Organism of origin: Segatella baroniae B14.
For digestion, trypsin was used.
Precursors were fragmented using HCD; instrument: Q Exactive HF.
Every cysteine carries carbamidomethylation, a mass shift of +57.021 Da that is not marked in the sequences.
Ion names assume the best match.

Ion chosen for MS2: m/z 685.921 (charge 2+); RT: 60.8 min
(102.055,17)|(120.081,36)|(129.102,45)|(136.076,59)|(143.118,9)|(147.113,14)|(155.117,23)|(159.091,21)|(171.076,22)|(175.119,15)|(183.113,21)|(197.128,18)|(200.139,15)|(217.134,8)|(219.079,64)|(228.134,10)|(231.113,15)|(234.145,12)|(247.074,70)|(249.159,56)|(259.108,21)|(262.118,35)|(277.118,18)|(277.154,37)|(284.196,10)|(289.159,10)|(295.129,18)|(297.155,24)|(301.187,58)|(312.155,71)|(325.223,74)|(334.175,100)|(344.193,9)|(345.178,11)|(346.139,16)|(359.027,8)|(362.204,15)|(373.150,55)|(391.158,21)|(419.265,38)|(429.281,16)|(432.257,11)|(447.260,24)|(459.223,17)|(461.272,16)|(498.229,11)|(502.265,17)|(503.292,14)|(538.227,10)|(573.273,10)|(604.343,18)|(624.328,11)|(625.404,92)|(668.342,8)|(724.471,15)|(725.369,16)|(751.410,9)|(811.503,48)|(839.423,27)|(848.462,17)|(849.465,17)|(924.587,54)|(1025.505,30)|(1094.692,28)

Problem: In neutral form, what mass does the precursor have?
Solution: In daltons, 1369.827, from (m/z − 1.00728) × 2.

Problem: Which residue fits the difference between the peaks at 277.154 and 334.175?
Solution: Gap: 57.021 | Match: glycine (G) | Residue mass: 57.021

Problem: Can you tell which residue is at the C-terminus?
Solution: Lysine, written K.

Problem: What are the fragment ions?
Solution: 147.113 -> y1 +K | 301.187 -> y3 +PG | 429.281 -> y4 +K | 625.404 -> y6 +PV | 724.471 -> y7 +V | 811.503 -> y8 +S | 924.587 -> y9 +L | 1094.692 -> y11 +GI | 277.154 -> b2 +IY | 334.175 -> b3 +G | 447.260 -> b4 +I | 129.102 -> y1-H2O | 249.159 -> a2 | 419.265 -> a4 | 284.196 -> int. GIL | 325.223 -> int. PVK | 136.076 -> immonium Y

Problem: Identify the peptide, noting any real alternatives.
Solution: IYGILSVPVKPGK
Conf.: almost certain, 99%

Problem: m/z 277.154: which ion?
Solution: The annotation at m/z 277.154 is b2, which stands for the first 2 residues (IY), charge 1+.

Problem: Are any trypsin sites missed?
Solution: No missed sites.